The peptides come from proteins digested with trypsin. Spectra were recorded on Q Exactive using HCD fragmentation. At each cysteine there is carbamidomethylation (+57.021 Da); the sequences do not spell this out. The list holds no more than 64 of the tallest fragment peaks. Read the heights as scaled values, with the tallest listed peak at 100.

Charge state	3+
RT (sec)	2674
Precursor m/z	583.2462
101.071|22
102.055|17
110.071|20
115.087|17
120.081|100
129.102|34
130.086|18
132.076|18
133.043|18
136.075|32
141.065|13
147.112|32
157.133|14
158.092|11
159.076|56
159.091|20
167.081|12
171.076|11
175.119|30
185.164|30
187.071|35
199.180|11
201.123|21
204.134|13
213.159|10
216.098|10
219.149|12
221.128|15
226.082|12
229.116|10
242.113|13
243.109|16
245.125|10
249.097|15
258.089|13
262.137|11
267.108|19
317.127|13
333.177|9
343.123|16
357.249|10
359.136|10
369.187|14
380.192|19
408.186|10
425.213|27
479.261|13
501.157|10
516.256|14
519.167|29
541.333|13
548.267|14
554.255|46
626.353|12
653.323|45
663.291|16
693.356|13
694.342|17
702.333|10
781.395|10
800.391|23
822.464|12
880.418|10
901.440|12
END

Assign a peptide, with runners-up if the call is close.
CPTCPCATFVEYSR
Confidence: 99%

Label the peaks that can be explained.
y1 +R (175.119); y3 +YS (425.213); y4 +E (554.255); y5 +V (653.323); y6 +F (800.391); y7 +T (901.440); b2 +CP (258.089); b3 +T (359.136); b4 +C (519.167); y1-NH3 (158.092); y2-NH3 (245.125); y3-NH3 (408.186); b4-H2O (501.157); a1 (133.043); imm. E (102.055); imm. F (120.081); imm. Y (136.075)

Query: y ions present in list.
y1, y3, y4, y5, y6 and y7.

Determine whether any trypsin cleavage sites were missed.
No.

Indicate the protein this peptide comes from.
Mucin-5B (MUC5B, Q9HC84, Homo sapiens), residues 294 to 307.

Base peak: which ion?
Peak at m/z 120.081, assigned imm. F: the immonium ion of phenylalanine.